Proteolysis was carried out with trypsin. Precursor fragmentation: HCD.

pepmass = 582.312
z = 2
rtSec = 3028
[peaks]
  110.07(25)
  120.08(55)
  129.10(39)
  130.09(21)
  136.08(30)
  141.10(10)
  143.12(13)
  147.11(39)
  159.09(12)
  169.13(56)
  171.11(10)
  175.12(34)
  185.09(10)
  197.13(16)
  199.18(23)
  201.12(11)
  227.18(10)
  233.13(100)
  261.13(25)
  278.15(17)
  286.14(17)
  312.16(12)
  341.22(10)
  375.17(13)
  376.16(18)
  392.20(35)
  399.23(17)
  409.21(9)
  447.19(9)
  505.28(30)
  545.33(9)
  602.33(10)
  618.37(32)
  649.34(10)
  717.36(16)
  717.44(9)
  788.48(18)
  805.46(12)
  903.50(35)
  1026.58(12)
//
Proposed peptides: {"M(ox)LDAVLLNMK": 0.99}
Formula: C50H90N12O15S2
Matched intensity: 63%
Stretches of unproven order: M1-L2
Peak annotations: [(129.10, "y1-H2O"), (130.09, "y1-NH3"), (143.12, "internal AV-CO"), (147.11, "y1"), (171.11, "internal AV"), (197.13, "b2-CH4SO"), (199.18, "internal LL-CO"), (227.18, "internal LL"), (233.13, "a2"), (261.13, "b2"), (278.15, "y2"), (286.14, "internal DAV"), (312.16, "b3-CH4SO"), (341.22, "internal LLN"), (375.17, "y3-NH3"), (376.16, "b3"), (392.20, "y3"), (399.23, "internal LDAV"), (447.19, "b4"), (505.28, "y4"), (618.37, "y5"), (788.48, "y7"), (903.50, "y8")]